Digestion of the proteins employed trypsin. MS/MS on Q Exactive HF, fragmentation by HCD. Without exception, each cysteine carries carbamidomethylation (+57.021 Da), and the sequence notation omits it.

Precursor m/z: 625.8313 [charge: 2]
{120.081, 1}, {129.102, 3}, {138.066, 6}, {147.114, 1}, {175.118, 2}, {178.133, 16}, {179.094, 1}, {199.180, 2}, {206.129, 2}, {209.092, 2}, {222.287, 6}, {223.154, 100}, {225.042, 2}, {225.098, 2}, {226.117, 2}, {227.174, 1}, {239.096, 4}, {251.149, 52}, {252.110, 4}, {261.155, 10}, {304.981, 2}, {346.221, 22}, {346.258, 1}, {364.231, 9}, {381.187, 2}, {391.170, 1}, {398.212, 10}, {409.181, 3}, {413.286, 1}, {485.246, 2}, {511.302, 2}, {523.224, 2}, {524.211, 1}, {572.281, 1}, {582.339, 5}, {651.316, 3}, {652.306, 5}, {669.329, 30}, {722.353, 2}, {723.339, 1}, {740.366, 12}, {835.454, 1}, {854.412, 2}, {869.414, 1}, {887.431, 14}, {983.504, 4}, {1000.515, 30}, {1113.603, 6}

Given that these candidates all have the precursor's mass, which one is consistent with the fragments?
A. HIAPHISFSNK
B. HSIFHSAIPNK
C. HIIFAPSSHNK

C: HIIFAPSSHNK. The b and y ion matches total 5 for A, 5 for B and 14 for C.

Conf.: firm
Fragment matches: 120.081 is F immonium, 129.102 is y_1-H2O, 147.114 is y_1, 199.180 is int. II-CO, 223.154 is a_2, 225.098 is int. SH, 227.174 is int. II, 251.149 is b_2, 252.110 is int. HN, 261.155 is y_2, 346.221 is b_3-H2O, 364.231 is b_3, 381.187 is y_3-NH3, 398.212 is y_3, 409.181 is int. PSSH, 485.246 is y_4, 511.302 is b_4, 523.224 is int. PSSHN, 572.281 is y_5, 582.339 is b_5, 651.316 is y_6-H2O, 652.306 is y_6-NH3, 669.329 is y_6, 722.353 is y_7-H2O, 723.339 is y_7-NH3, 740.366 is y_7, 835.454 is b_8-H2O, 869.414 is y_8-H2O, 887.431 is y_8, 983.504 is y_9-NH3, 1000.515 is y_9, 1113.603 is y_10